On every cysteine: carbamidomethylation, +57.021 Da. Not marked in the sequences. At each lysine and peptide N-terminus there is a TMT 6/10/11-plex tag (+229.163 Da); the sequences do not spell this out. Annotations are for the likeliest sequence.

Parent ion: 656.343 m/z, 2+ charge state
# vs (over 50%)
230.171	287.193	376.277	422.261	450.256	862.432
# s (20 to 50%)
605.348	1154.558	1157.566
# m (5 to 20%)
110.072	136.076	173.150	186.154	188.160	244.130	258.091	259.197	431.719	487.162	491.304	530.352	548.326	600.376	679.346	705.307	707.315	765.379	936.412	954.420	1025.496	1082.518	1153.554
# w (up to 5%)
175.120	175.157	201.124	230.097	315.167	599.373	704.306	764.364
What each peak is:
376.277 y1 +K
491.304 y2 +N[Deamidated]
548.326 y3 +G
605.348 y4 +G
765.379 y5 +C
862.432 y6 +P
431.719 y6(2+)
1025.496 y7 +Y
287.193 b1 +G
450.256 b2 +Y
764.364 b5 +PCG
936.412 b7 +GN[Deamidated]
259.197 a1
422.261 a2
230.097 internal-PC-28
258.091 internal-PC
487.162 internal-PCGGN[Deamidated]
136.076 imm. Y
230.171 cleaved tag
Assignment: GYPCGGN[Deamidated]K
Confidence in the match: near certain, 99%
Molecular formula: C51[13C]8H92N12[15N]2O17S
Intensity explained: 75%
Protein match: Cation-independent mannose-6-phosphate receptor (Igf2r, Q07113)
Organism: Mus musculus

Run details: Origin (species): Mus musculus. Experimental condition: strain: C57BL/6J; material: pancreatic islets.